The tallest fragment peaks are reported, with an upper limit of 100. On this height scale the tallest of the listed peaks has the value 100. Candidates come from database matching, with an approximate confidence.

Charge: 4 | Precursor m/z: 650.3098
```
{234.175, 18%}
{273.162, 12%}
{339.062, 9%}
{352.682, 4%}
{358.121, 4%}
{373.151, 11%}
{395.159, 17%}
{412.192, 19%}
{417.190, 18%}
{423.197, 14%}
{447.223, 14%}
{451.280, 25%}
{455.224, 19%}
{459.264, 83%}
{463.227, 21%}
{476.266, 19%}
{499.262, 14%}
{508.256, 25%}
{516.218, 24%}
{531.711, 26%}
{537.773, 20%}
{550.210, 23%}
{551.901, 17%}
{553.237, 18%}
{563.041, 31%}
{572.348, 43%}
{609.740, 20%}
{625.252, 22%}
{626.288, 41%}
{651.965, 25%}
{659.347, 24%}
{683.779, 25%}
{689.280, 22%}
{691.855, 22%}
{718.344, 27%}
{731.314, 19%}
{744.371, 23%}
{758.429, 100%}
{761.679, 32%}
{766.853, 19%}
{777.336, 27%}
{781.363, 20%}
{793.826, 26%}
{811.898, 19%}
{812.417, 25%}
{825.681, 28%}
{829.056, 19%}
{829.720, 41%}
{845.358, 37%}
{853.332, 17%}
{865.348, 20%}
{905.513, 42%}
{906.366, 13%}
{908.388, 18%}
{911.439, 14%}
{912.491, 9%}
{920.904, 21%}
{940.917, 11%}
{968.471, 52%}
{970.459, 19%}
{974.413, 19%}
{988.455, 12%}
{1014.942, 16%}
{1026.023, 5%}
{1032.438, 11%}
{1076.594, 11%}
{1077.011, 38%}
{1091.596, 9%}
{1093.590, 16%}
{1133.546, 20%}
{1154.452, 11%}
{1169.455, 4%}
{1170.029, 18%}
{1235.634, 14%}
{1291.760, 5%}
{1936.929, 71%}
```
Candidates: {"IFGESEPESHEQHWFWIGLNR": "strong, 90%"}
Modified residues: none | Calculated monoisotopic mass: 2597.2088 Da | Precursor error: +0.5 ppm | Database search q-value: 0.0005 | Species: Mus musculus | Observed mass: 2597.210 Da
Assigned peaks:
b4	447.223
y4	459.264
y8-17^2	537.773
y5	572.348
y6	758.429
y12^2	811.898
y20^3	829.056
y7	905.513
y14-17^2	911.439
b15^2	920.904
y15^2	968.471
y8	1091.596

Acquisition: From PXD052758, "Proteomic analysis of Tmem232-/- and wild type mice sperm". Biological source: Mus musculus. Conditions of this sample: material: sperm from caudal epididymis; time: 8 weeks old; multiplexed genotypes: Tmem232 knockout and wild type. Digestion protease: trypsin. Data were collected on timsTOF Pro. Multiply charged fragments may be listed at their singly charged m/z, since the data were charge-deconvoluted.